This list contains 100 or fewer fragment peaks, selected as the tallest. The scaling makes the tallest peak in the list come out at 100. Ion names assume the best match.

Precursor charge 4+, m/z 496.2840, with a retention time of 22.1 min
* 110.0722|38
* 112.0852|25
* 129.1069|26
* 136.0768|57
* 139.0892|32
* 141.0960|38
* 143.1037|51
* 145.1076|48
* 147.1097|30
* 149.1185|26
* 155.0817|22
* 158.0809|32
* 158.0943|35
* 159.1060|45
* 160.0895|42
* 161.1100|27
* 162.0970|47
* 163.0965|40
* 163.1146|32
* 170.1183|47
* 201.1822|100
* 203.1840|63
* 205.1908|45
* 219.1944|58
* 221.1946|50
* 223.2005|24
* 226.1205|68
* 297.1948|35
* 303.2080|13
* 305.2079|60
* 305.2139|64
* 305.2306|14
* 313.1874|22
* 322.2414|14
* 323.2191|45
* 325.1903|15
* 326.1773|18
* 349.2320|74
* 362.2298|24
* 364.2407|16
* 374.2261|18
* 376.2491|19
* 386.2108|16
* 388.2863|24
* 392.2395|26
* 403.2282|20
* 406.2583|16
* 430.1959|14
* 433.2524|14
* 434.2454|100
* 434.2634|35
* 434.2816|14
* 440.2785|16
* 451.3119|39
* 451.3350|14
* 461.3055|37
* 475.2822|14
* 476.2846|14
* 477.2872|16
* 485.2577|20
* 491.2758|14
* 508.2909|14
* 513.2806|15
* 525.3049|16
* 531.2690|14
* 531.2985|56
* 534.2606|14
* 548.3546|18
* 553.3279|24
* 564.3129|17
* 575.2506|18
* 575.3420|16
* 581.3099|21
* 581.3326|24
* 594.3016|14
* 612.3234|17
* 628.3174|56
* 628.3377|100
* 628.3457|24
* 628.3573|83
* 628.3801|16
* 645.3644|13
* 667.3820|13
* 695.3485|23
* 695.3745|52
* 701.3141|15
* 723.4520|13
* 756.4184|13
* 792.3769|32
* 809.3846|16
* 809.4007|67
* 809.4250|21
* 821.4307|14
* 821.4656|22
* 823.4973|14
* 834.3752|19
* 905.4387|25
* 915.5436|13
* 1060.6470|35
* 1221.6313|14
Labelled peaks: y3 (403.2282), y5 (531.2985), y6 (628.3377), y7 (1060.6470), b1 (434.2634), b2 (581.3326), b3 (695.3745), b4 (809.4007), y1-NH3 (158.0943), y3-NH3 (386.2108), y5-H2O (513.2806), b4-NH3 (792.3769), a1 (406.2583), a2 (553.3279), a3 (667.3820), intact tag (305.2139)
Candidates:
1) [iTRAQ8plex]-EFNNIK[iTRAQ8plex]PGAVER (99%)
Mods: an iTRAQ 8-plex tag on the N-terminus and an iTRAQ 8-plex tag on K6
Molecular formula: C74[13C]14H144N24[15N]2O25
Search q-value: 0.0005
Protein match: RRM domain-containing protein (A1CF, A0ABI7WDC1)
Residues: 256-267
Precursor neutral mass: 1981.107 Da
Residues the ladder does not order: G8-A9, V10-R12

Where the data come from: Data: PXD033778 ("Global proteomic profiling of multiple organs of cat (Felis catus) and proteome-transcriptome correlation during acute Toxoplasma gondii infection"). Sample origin: Felis catus. Conditions of this sample: time: 7 days post-infection. Digestion enzyme: trypsin. Measurements were performed with TripleTOF 5600 as the instrument.